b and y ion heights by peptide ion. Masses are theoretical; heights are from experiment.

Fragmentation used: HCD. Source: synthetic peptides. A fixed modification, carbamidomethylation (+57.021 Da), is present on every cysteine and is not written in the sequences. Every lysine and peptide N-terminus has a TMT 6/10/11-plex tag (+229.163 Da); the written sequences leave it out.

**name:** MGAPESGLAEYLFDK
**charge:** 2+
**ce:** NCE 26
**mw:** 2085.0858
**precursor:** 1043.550
[1710.825,2] b(14)
[1597.831,3] y(12)
[1284.704,1] y(9)
[1172.582,1] b(10)
[1114.598,2] y(7)
[1043.539,1000] b(9)
[972.502,2] b(8)
[914.518,4] y(5)
[863.448,1] y(14)++
[802.397,1] b(6)
[799.419,2] y(12)++
[751.455,2] y(4)
[715.365,5] b(5)
[638.371,3] y(3)
[491.303,3] y(2)
[489.269,22] b(3)
[418.232,2] b(2)
[376.276,25] y(1)
[361.211,4] b(1)

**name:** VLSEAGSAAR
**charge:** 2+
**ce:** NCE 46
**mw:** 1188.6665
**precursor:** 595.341
[873.488,90] b(7)
[861.442,140] y(9)
[786.456,180] b(6)
[748.358,160] y(8)
[729.434,110] b(5)
[661.326,40] y(7)
[658.397,340] b(4)
[532.284,200] y(6)
[529.355,130] b(3)
[461.247,60] y(5)
[442.323,160] b(2)
[404.225,30] y(4)
[329.239,420] b(1)
[246.156,70] y(2)
[175.119,1000] y(1)

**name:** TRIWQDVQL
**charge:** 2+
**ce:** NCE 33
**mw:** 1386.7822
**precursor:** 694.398
[1128.636,70] b(7)
[1029.568,120] b(6)
[914.541,20] b(5)
[786.482,10] b(4)
[628.851,490] b(8)++
[600.403,20] b(3)
[564.822,230] b(7)++
[515.288,1000] b(6)++
[487.319,20] b(2)
[457.774,40] b(5)++
[393.745,20] b(4)++
[260.160,80] y(2)
[132.102,20] y(1)

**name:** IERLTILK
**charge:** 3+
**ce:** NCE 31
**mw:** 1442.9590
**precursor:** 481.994
[1068.698,30] b(7)
[955.614,40] b(6)
[816.576,200] y(5)
[703.492,200] y(4)
[602.444,320] y(3)
[551.363,90] y(7)++
[534.853,160] b(7)++
[489.360,1000] y(2)
[486.842,190] y(6)++
[478.311,100] b(6)++
[472.297,180] b(2)
[421.768,90] b(5)++
[376.276,610] y(1)
[371.245,60] b(4)++
[343.254,90] b(1)
[314.703,470] b(3)++
[301.726,20] y(3)++
[245.184,50] y(2)++

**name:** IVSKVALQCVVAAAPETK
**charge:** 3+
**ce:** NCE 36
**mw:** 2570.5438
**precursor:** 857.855
[1798.103,10] b(13)
[1727.065,10] b(12)
[1656.028,10] b(11)
[1556.960,20] b(10)
[1515.840,10] y(12)
[1457.891,20] b(9)
[1297.861,40] b(8)
[1274.698,40] y(10)
[1169.802,60] b(7)
[1115.156,30] y(17)++
[1114.667,50] y(9)
[1065.621,20] y(16)++
[1056.718,70] b(6)
[1015.599,200] y(8)
[985.681,60] b(5)
[935.073,70] b(14)++
[916.530,320] y(7)
[899.555,190] b(13)++
[886.613,40] b(4)
[864.036,400] b(12)++
[845.493,280] y(6)
[828.518,550] b(11)++
[778.984,580] b(10)++
[774.456,330] y(5)
[729.449,720] b(9)++
[703.419,1000] y(4)
[649.434,390] b(8)++
[606.366,70] y(3)
[585.405,240] b(7)++
[529.355,110] b(3)
[528.863,280] b(6)++
[493.344,120] b(5)++
[477.323,240] y(2)
[443.810,70] b(4)++
[442.323,70] b(2)
[387.732,10] y(5)++
[376.276,160] y(1)
[352.213,110] y(4)++
[343.254,130] b(1)

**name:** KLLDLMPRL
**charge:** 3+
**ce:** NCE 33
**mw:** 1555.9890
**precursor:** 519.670
[970.575,40] y(8)
[857.491,60] y(7)
[744.407,110] y(6)
[629.380,410] y(5)
[586.878,370] b(6)++
[521.357,370] b(5)++
[516.296,170] y(4)
[464.815,1000] b(4)++
[407.302,170] b(3)++
[385.256,90] y(3)
[350.760,140] b(2)++
[294.218,110] b(1)++
[132.102,30] y(1)

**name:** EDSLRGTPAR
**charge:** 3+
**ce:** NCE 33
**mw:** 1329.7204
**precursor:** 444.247
[674.356,9] b(4)
[578.812,43] b(9)++
[561.272,27] b(3)
[543.293,5] b(8)++
[501.278,31] y(5)
[494.767,33] b(7)++
[486.765,15] y(9)++
[474.240,64] b(2)
[444.243,1000] b(6)++
[429.251,118] y(8)++
[415.732,11] b(5)++
[385.735,6] y(7)++
[359.213,6] b(1)
[343.209,18] y(3)
[329.193,4] y(6)++
[175.119,39] y(1)
[172.108,5] y(3)++

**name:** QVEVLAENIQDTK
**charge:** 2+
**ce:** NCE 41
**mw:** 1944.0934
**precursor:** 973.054
[1587.879,10] y(12)
[1488.811,30] y(11)
[1468.785,20] b(11)
[1359.768,30] y(10)
[1260.700,60] y(9)
[1225.699,40] b(9)
[1147.616,90] y(8)
[1112.615,150] b(8)
[1076.578,60] y(7)
[998.572,140] b(7)
[947.536,90] y(6)
[869.529,190] b(6)
[833.493,80] y(5)
[798.492,350] b(5)
[720.409,170] y(4)
[685.408,550] b(4)
[592.350,180] y(3)
[586.340,1000] b(3)
[477.323,710] y(2)
[457.297,310] b(2)
[376.276,260] y(1)
[358.229,820] b(1)

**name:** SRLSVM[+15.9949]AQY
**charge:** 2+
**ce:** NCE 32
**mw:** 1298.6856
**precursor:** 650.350
[1118.619,25] b(8)
[990.560,112] b(7)
[919.523,100] b(6)
[772.488,125] b(5)
[673.419,50] b(4)
[586.387,25] b(3)
[559.813,1000] b(8)++
[495.784,200] b(7)++
[473.303,75] b(2)
[460.265,250] b(6)++
[386.748,88] b(5)++
[381.177,38] y(3)
[337.213,50] b(4)++
[317.202,12] b(1)
[310.140,137] y(2)
[182.081,125] y(1)

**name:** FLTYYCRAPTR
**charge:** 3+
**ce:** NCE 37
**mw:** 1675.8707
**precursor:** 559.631
[1077.528,50] b(6)
[917.497,180] b(5)
[760.388,720] y(6)
[754.434,510] b(4)
[751.887,240] b(10)++
[701.363,50] b(9)++
[652.837,140] b(8)++
[650.827,210] y(10)++
[617.318,250] b(7)++
[594.285,80] y(9)++
[591.370,730] b(3)
[543.761,30] y(8)++
[490.323,340] b(2)
[462.229,50] y(7)++
[444.257,460] y(4)
[380.698,40] y(6)++
[377.239,270] b(1)
[373.219,260] y(3)
[300.682,50] y(5)++
[276.167,40] y(2)
[222.632,20] y(4)++
[187.113,30] y(3)++
[175.119,1000] y(1)

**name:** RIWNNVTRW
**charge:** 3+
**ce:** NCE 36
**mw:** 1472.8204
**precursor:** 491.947
[1088.564,98] y(8)
[975.480,171] y(7)
[913.521,244] b(5)
[799.478,98] b(4)
[789.400,439] y(6)
[685.435,122] b(3)
[675.357,439] y(5)
[561.314,366] y(4)
[557.322,317] b(7)++
[506.798,415] b(6)++
[499.355,98] b(2)
[462.246,463] y(3)
[457.264,1000] b(5)++
[400.242,293] b(4)++
[386.271,146] b(1)
[361.198,73] y(2)
[205.097,219] y(1)
[193.639,244] b(1)++

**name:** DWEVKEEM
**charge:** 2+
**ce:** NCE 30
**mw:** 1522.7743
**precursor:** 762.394
[1179.592,300] y(7)
[993.512,180] y(6)
[864.470,260] y(5)
[765.401,320] y(4)
[759.387,300] b(4)
[687.869,1000] b(7)++
[660.319,560] b(3)
[623.348,750] b(6)++
[558.826,300] b(5)++
[531.276,160] b(2)
[345.197,730] b(1)